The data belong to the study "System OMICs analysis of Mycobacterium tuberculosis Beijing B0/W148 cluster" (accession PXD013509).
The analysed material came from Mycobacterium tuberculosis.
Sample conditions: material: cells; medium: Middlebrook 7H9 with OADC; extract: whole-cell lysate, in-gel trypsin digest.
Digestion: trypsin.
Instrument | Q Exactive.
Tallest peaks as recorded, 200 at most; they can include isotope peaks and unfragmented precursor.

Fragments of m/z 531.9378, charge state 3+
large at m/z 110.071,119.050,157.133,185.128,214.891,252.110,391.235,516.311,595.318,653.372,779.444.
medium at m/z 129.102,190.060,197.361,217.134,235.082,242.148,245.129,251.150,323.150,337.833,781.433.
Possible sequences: {"NHAMM(+15.99)LVQHLLDR": "tentative, 55%", "NHAM(+15.99)MLVQHLLDR": "doubtful, 35%"}
The site of the modification is ambiguous.
Ions assigned (best match): 110.071: Imm-H | 235.082: b2-NH3 | 252.110: b2 | 323.150: b3 | 516.311: y4 | 653.372: y5 | 781.433: y6